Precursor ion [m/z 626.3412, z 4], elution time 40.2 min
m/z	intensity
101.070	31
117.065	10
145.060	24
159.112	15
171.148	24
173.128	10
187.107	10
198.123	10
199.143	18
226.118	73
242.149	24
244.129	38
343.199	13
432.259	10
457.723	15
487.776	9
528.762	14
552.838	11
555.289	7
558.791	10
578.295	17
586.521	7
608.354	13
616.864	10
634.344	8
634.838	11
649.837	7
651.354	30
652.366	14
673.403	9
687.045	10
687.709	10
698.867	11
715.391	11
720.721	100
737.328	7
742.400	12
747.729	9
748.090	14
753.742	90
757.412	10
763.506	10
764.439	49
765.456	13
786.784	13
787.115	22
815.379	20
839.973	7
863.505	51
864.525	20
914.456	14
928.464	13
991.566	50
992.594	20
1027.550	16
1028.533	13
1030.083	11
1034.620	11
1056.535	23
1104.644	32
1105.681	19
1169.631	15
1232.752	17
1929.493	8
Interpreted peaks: imm(Q) 101.070 | a2 117.065 | b2 145.060 | int SV-28 159.112 | int VV-28 171.148 | int SV 187.107 | int VV 199.143 | b3-18 226.118 | int LQ 242.149 | b3 244.129 | b4 343.199 | y7^2+ 432.259 | y8-17^2+ 487.776 | y9^2+ 552.838 | y10-17^2+ 608.354 | y10^2+ 616.864 | y5 651.354 | y11^2+ 673.403 | y17^3+ 687.045 | y18^3+ 720.721 | y19^3+ 753.742 | y6 764.439 | y7 863.505 | y8 991.566 | y9 1104.644 | b21-18^2+ 1169.631
First choice: GSVVTNERDQALQLQVLNSRFK
How sure: secure
Also possible: none in contention
Mods: none
Share of listed intensity explained: 62%
Protein match: Multimerin-1 (MMRN1, Q13201)
Position in protein: 883-904
Order not shown by the fragments: G1-S2, N6-A11, N18-K22

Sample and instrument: The sample was obtained from Homo sapiens. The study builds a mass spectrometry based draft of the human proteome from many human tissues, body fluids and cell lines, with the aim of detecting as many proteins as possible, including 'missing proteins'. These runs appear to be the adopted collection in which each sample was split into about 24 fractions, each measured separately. The protease here was trypsin. Peptide fragmentation: HCD.